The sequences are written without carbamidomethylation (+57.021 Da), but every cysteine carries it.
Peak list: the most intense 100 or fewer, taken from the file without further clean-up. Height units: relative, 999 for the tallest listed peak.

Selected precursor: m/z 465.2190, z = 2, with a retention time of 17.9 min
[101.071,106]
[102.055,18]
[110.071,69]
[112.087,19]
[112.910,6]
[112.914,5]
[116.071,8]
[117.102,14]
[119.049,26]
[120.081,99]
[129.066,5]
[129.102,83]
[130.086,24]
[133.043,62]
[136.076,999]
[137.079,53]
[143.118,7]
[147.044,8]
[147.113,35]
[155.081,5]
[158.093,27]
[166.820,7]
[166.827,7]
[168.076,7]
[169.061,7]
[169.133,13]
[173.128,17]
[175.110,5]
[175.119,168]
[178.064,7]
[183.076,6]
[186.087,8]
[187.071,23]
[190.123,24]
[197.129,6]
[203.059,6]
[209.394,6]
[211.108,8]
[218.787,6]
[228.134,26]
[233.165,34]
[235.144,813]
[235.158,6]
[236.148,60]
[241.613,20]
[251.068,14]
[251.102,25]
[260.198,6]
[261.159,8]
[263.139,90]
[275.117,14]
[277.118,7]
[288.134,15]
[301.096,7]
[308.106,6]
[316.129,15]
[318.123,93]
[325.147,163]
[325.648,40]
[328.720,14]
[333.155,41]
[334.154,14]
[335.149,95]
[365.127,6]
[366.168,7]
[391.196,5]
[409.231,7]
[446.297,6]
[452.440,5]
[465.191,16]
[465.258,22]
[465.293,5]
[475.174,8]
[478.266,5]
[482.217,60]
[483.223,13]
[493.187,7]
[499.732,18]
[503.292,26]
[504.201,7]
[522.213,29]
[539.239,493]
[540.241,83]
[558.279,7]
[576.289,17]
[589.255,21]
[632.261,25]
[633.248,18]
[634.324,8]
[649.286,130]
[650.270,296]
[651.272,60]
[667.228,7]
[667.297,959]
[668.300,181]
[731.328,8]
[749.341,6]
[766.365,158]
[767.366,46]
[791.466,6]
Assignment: YVQGFCR (very high)
Modifications: only the fixed ones
Precursor mass error: +1.0 ppm
Explained intensity: 81%
Bond coverage: 6 of 6
Protein: 5-oxoprolinase (OPLAH, O14841)
Taxon: Homo sapiens
Observed mass: 928.423 Da
Peak identities:
- 175.119: y1
- 335.149: y2
- 482.217: y3
- 539.239: y4
- 667.297: y5
- 334.154: y5^2
- 766.365: y6
- 263.139: b2
- 391.196: b3
- 158.093: y1-NH3
- 318.123: y2-NH3
- 522.213: y4-NH3
- 650.270: y5-NH3
- 749.341: y6-NH3
- 235.144: a2
- 186.087: internal QG
- 228.134: internal VQ
- 308.106: internal FC
- 333.155: internal QGF
- 365.127: internal GFC
- 493.187: internal QGFC
- 101.071: immonium Q
- 112.087: immonium R-NH3
- 120.081: immonium F
- 133.043: immonium C(cam)
- 136.076: immonium Y
- 137.079: immonium Y M+1
- 236.148: a2 M+1
- 483.223: y3 M+1
- 540.241: y4 M+1
- 651.272: y5-NH3 M+1
- 668.300: y5 M+1
- 767.366: y6 M+1

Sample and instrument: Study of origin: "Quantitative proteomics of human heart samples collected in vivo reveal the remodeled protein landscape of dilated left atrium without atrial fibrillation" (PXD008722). This sample is of Homo sapiens origin. Sample conditions: material: right atrium biopsy; clinical group: mitral valve regurgitation; fraction: 6. Enzyme used for proteolysis: trypsin. Setup: Q Exactive, HCD.